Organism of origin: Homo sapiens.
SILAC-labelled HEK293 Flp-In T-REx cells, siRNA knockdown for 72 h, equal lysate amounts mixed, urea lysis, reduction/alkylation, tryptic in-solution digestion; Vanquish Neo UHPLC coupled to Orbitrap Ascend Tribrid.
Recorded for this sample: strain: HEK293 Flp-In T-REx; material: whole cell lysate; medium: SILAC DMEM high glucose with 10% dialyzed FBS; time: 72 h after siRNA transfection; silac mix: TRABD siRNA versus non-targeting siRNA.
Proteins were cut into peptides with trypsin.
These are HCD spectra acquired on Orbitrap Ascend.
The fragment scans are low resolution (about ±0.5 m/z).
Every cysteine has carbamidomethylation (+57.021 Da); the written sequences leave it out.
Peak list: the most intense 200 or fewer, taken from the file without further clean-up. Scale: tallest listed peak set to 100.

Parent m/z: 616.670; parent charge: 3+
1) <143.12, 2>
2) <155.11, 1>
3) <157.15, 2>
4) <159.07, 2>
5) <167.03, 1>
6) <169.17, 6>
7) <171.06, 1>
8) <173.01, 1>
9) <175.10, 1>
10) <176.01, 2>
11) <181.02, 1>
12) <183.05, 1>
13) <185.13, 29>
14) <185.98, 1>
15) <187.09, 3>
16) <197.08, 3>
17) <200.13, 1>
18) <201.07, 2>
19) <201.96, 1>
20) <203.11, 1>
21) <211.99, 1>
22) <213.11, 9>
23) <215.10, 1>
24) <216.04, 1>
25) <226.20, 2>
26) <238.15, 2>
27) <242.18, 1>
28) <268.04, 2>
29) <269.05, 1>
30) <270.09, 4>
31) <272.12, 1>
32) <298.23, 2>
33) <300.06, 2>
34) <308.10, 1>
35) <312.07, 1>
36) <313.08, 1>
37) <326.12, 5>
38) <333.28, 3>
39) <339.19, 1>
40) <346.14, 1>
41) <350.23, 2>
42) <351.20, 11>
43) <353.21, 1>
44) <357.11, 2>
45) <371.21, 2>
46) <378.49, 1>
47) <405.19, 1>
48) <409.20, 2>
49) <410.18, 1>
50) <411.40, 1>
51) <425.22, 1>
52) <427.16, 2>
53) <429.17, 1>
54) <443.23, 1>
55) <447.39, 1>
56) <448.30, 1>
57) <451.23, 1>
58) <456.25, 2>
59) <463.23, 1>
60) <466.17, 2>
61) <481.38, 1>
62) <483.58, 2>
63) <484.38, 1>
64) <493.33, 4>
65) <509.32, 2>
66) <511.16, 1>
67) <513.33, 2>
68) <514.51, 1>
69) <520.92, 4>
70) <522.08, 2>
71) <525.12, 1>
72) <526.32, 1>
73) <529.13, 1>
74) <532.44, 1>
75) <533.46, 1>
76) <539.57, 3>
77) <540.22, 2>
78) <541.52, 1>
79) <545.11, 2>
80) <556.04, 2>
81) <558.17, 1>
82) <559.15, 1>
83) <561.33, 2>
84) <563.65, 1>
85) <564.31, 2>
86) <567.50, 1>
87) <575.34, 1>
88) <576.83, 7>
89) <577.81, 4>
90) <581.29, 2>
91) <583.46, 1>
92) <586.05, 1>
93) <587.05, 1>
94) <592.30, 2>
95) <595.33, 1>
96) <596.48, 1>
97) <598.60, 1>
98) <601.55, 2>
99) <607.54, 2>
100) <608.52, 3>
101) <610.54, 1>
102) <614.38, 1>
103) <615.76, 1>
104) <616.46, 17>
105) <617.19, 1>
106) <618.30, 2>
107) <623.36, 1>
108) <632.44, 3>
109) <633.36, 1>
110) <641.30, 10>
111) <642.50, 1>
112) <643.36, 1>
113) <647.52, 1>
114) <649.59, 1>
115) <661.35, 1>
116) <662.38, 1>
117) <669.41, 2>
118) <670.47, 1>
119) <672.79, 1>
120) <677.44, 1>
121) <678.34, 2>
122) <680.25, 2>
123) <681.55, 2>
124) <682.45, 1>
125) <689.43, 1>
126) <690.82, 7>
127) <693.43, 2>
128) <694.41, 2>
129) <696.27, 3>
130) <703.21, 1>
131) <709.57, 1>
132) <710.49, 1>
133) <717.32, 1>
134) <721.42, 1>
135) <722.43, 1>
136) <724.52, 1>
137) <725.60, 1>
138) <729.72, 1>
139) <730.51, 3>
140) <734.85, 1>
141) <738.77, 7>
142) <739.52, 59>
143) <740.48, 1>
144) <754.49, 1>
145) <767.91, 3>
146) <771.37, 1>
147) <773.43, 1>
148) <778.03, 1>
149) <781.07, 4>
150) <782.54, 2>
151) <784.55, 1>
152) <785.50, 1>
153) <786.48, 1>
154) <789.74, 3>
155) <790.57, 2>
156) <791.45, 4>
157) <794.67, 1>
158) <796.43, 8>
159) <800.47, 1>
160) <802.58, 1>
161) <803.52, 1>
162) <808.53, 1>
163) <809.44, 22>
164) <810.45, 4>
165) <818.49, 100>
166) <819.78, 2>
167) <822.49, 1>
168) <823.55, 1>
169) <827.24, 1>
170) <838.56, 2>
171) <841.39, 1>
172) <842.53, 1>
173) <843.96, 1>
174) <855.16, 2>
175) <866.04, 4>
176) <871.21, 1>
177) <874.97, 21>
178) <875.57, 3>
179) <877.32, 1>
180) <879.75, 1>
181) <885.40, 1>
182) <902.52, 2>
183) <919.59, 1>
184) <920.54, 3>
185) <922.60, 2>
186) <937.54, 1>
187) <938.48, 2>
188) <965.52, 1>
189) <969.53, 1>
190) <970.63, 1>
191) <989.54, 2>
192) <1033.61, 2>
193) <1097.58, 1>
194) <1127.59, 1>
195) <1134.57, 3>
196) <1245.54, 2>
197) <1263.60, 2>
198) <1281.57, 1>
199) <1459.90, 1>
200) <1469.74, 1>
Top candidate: VLGTPVETIELTEDR(+10)R(+10)
Assignment confidence: 99%
Modified residues: a heavy SILAC label on R15 and a heavy SILAC label on R16 | Elemental formula: C66[13C]12H134N14[15N]8O28 | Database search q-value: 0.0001 | Observed mass: 1846.988 Da
Fragment annotation:
185.13 → y_1+
351.20 → y_2+
176.01 → y_2++
809.44 → y_6+
641.30 → y_10++
690.82 → y_11++
739.52 → y_12++
789.74 → y_13++
818.49 → y_14++
874.97 → y_15++
213.11 → b_2+
270.09 → b_3+
333.28 → y_2-H2O+
791.45 → y_6-H2O+
1263.60 → y_10-H2O+
632.44 → y_10-H2O++
730.51 → y_12-H2O++
781.07 → y_13-H2O++
866.04 → y_15-H2O++
810.45 → y_6+ isotope